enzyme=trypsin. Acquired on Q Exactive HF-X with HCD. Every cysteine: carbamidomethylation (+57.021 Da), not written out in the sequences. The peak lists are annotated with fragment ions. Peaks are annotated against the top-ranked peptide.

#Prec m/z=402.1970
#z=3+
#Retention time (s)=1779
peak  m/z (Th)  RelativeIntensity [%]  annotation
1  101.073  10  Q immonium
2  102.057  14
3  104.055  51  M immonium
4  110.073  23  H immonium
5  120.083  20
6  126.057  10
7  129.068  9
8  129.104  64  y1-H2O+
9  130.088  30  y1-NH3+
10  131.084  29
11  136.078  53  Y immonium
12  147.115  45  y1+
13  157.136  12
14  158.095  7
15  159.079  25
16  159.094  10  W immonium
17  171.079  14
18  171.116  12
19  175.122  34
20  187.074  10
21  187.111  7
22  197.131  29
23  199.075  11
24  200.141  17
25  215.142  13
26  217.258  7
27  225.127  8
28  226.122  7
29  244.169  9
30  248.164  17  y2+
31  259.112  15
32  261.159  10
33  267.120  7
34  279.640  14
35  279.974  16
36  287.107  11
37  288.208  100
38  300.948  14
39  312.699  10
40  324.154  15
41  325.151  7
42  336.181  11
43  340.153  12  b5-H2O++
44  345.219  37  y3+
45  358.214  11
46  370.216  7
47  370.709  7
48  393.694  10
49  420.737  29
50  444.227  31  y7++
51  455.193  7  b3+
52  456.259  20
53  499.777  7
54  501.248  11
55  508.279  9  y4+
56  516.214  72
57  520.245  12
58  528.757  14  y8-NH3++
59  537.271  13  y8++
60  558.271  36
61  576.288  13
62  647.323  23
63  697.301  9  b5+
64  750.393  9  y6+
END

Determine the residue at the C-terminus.
Lysine (K).

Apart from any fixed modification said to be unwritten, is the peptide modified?
No, there is none to report.

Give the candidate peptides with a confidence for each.
MWHQNYPTK
Confidence in the match: 99%
Not ruled out: none

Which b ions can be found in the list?
b3 and b5.

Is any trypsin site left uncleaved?
None were missed.

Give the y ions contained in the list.
y1, y2, y3, y4, y6, y7 and y8.